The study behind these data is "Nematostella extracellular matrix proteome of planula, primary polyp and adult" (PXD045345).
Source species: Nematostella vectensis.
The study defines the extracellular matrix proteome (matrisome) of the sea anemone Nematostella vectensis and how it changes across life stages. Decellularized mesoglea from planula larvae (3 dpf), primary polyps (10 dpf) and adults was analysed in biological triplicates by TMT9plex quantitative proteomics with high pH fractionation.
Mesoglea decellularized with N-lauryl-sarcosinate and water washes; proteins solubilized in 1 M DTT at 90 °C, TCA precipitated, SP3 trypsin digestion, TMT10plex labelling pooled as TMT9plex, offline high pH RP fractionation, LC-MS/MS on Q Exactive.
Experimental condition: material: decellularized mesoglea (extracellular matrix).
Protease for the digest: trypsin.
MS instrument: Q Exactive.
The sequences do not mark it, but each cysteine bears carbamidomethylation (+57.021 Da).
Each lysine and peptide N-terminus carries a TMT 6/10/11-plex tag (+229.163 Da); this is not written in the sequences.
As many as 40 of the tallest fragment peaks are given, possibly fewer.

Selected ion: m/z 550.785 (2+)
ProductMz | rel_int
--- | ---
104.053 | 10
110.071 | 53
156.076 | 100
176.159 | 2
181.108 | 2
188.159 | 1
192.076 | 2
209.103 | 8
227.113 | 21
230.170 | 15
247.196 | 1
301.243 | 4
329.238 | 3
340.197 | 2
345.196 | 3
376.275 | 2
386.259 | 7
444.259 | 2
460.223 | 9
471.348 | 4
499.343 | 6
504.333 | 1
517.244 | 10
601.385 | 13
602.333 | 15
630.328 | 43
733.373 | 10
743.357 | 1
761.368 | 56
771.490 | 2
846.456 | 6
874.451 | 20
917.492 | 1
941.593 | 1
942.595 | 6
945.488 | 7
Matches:
- DDGLMLAH	secure, 99%
Matched intensity: 86%
Backbone bonds with an ion: 7 of 7
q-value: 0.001
Protein's organism: Nematostella vectensis
Observed mass: 1099.555 Da
Order not fixed by the main ion series: none
Peaks accounted for: [(104.053, "immonium M"), (110.071, "immonium H"), (156.076, "y1"), (209.103, "y2-H2O"), (227.113, "y2"), (230.170, "cleaved tag"), (340.197, "y3"), (345.196, "b1"), (460.223, "b2"), (517.244, "b3"), (602.333, "a4"), (630.328, "b4"), (733.373, "a5"), (743.357, "b5-H2O"), (761.368, "b5"), (846.456, "a6"), (874.451, "b6"), (917.492, "a7"), (945.488, "b7")]